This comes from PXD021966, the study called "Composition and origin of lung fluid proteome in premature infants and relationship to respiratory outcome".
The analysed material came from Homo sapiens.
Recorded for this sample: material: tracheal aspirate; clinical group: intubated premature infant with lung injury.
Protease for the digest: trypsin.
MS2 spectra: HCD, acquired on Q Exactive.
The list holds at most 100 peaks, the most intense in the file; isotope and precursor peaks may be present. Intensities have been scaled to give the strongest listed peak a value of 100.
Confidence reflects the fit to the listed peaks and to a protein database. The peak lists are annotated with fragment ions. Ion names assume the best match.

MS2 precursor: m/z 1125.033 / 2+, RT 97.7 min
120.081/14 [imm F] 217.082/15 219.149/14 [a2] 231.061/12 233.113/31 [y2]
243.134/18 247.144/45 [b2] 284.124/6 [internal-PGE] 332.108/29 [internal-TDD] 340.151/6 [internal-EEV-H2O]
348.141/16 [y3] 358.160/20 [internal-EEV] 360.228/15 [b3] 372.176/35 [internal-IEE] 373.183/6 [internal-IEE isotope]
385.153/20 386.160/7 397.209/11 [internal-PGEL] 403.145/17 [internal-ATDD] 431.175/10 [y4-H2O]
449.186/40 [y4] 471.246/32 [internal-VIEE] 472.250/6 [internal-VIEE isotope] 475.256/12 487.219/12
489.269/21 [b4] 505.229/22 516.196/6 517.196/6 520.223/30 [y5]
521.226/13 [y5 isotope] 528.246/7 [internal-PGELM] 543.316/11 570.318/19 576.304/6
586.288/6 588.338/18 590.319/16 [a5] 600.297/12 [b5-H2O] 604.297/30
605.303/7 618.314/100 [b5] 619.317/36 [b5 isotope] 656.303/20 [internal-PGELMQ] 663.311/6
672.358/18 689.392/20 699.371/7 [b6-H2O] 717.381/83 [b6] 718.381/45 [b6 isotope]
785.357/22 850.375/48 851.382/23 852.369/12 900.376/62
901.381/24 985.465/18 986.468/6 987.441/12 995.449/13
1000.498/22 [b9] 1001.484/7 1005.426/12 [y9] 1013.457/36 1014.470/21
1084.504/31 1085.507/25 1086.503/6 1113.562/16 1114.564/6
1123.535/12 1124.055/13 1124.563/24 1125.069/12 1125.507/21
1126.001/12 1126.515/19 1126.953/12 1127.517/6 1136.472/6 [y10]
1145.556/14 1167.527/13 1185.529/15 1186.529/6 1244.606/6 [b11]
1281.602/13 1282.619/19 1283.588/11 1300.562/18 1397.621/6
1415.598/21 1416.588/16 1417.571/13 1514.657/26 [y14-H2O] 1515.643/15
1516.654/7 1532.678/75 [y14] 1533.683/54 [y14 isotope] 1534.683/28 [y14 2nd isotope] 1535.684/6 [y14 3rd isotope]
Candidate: FVIEEVPGELMQEDLATDDV 0.99
Mods: none
Chemical formula: C98H153N21O37S
Monoisotopic mass: 2248.0457 Da
Explained intensity: 50%
Bonds covered: 12 of 19
Cleavage: one end was not made by the enzyme
Residues the ladder does not order: F1-V2, P7-E9, Q12-L15, D19-V20